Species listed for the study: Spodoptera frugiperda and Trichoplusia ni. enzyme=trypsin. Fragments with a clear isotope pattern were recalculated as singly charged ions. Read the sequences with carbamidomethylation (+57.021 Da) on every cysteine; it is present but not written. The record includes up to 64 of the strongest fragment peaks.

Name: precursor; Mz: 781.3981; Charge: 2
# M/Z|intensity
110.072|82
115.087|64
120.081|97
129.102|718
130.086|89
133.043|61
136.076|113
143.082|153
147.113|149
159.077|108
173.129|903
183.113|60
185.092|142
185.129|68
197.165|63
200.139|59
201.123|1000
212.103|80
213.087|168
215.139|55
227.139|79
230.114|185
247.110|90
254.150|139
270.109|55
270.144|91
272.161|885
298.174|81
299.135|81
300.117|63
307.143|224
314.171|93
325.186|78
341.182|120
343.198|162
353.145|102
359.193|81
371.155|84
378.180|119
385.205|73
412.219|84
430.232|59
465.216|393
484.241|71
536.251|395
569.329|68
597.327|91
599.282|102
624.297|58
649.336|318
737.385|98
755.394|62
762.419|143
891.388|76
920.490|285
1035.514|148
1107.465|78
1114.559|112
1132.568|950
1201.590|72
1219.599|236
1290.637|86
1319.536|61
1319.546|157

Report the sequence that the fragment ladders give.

For precursor m/z 781.3981 and charge 2+: neutral mass 1560.782 Da.

The y-ion series, read from the C-terminus, with a start of 19.018 (water plus a proton):
y1 147.113: +128.095 = K
y2 307.143: +160.030 = C(+57.02)
y3 378.180: +71.037 = A
y4 465.216: +87.036 = S
y5 536.251: +71.035 = A
y6 649.336: +113.085 = L/I
y7 762.419: +113.083 = L/I
y9 920.490: +158.071 = a gap, perhaps A + S, or G + T
y10 1035.514: +115.024 = D
y11 1132.568: +97.054 = P
y12 1219.599: +87.031 = S
y13 1290.637: +71.038 = A
From the last y ion to the whole peptide (MH+): 271.15 = a gap, left open

b ions in order from the N-terminus, measured from a proton (1.007):
b2 201.123: +200.116 = a gap, perhaps L/I + S, or T + V
b3 272.161: +71.038 = A
b4 343.198: +71.037 = A
b5 430.232: +87.034 = S

Sequence with mass gaps: <gap 200.116>AASPD<gap 158.071>LLASACK. Mass does not tell L from I, so L stands for either.

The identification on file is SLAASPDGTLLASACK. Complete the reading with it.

200.116 = SL (calculated 200.116)
158.071 = GT (calculated 158.069)
The peptide's calculated mass is 1560.782 Da.

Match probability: 0.99
Matched peaks:
  201.123 b2
  1132.568 y11
  173.129 a2
  272.161 b3
  129.102 y1-H2O
  536.251 y5
  465.216 y4
  649.336 y6
  920.490 y9
  1219.599 y12
  307.143 y2
  230.114 internal-AAS
  213.087 internal-PD
  343.198 b4
  143.082 internal-AA
  147.113 y1
  1035.514 y10
  762.419 y7
  185.092 internal-SP
  254.150 b3-H2O
  378.180 y3
  1114.559 y11-H2O
  159.077 internal-AS
  597.327 internal-PDGTLL
  130.086 y1-NH3
  1290.637 y13
  412.219 b5-H2O
  371.155 internal-ASPD
  212.103 internal-AAS-H2O
  325.186 b4-H2O
  1201.590 y12-H2O
  484.241 internal-PDGTL
  185.129 internal-LA
  115.087 internal-AA-CO
  300.117 internal-SPD
  133.043 imm C(cam)
  183.113 b2-H2O
  430.232 b5
  624.297 b7-H2O
  215.139 internal-TL
  270.109 internal-PDG